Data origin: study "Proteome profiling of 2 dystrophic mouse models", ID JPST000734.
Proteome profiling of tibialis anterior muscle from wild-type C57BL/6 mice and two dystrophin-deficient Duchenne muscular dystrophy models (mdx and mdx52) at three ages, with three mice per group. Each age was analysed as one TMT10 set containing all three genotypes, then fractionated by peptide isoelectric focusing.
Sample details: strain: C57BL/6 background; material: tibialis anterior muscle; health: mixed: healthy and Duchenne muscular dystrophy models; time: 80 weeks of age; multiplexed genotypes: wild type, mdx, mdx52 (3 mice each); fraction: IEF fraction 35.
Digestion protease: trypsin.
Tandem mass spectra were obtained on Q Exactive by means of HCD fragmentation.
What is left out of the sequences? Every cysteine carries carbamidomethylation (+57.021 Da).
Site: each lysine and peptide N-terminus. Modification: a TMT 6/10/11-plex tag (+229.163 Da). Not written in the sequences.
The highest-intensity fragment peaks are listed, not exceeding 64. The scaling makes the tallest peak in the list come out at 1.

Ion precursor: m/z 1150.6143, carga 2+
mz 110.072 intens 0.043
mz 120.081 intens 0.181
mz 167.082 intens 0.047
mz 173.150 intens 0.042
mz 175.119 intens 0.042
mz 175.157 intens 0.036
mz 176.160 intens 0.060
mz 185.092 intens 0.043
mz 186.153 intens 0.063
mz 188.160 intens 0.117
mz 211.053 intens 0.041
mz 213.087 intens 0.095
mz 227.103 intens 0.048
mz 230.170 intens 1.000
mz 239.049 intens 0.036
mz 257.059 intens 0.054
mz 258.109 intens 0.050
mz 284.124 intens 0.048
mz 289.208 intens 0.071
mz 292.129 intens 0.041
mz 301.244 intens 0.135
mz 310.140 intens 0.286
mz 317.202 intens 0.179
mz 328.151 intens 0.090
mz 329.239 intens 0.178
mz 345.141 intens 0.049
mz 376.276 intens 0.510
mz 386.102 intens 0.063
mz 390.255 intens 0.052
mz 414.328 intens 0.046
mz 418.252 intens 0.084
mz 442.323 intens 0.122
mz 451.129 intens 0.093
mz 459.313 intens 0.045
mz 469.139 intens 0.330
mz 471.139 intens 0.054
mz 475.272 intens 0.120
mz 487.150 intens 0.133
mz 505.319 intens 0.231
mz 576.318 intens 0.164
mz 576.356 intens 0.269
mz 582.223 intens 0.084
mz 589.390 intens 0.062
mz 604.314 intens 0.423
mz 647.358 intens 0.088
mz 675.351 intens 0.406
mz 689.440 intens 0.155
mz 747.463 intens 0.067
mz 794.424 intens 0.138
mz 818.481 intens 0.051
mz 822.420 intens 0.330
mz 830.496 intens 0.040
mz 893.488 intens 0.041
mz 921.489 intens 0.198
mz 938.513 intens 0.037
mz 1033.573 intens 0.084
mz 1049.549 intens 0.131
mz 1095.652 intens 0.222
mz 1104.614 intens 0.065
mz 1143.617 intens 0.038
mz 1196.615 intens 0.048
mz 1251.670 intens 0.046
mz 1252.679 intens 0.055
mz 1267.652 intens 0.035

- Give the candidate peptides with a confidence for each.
  1. STGEAFVQFASQEIAEK | confident, 99%

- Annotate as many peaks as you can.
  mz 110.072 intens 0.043 ?
mz 120.081 intens 0.181 Imm-F
mz 167.082 intens 0.047 ?
mz 173.150 intens 0.042 ?
mz 175.119 intens 0.042 ?
mz 175.157 intens 0.036 ?
mz 176.160 intens 0.060 ?
mz 185.092 intens 0.043 ?
mz 186.153 intens 0.063 ?
mz 188.160 intens 0.117 ?
mz 211.053 intens 0.041 ?
mz 213.087 intens 0.095 ?
mz 227.103 intens 0.048 ?
mz 230.170 intens 1.000 cleaved tag
mz 239.049 intens 0.036 ?
mz 257.059 intens 0.054 ?
mz 258.109 intens 0.050 internal QE
mz 284.124 intens 0.048 ?
mz 289.208 intens 0.071 a1
mz 292.129 intens 0.041 ?
mz 301.244 intens 0.135 ?
mz 310.140 intens 0.286 ?
mz 317.202 intens 0.179 b1
mz 328.151 intens 0.090 ?
mz 329.239 intens 0.178 ?
mz 345.141 intens 0.049 internal SQE
mz 376.276 intens 0.510 y1
mz 386.102 intens 0.063 ?
mz 390.255 intens 0.052 a2
mz 414.328 intens 0.046 ?
mz 418.252 intens 0.084 b2
mz 442.323 intens 0.122 ?
mz 451.129 intens 0.093 ?
mz 459.313 intens 0.045 ?
mz 469.139 intens 0.330 ?
mz 471.139 intens 0.054 ?
mz 475.272 intens 0.120 b3
mz 487.150 intens 0.133 ?
mz 505.319 intens 0.231 y2
mz 576.318 intens 0.164 a4
mz 576.356 intens 0.269 y3
mz 582.223 intens 0.084 ?
mz 589.390 intens 0.062 ?
mz 604.314 intens 0.423 b4
mz 647.358 intens 0.088 a5
mz 675.351 intens 0.406 b5
mz 689.440 intens 0.155 y4
mz 747.463 intens 0.067 ?
mz 794.424 intens 0.138 a6
mz 818.481 intens 0.051 y5
mz 822.420 intens 0.330 b6
mz 830.496 intens 0.040 ?
mz 893.488 intens 0.041 a7
mz 921.489 intens 0.198 b7
mz 938.513 intens 0.037 ?
mz 1033.573 intens 0.084 y7
mz 1049.549 intens 0.131 b8
mz 1095.652 intens 0.222 ?
mz 1104.614 intens 0.065 y8
mz 1143.617 intens 0.038 ?
mz 1196.615 intens 0.048 b9
mz 1251.670 intens 0.046 y9
mz 1252.679 intens 0.055 y9 13C
mz 1267.652 intens 0.035 b10

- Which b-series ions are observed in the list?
  b1, b2, b3, b4, b5, b6, b7, b8, b9 and b10.

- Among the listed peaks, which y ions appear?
  y1, y2, y3, y4, y5, y7, y8 and y9.

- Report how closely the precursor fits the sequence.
  By calculation the m/z is 1150.6124, which means an error of +1.7 ppm.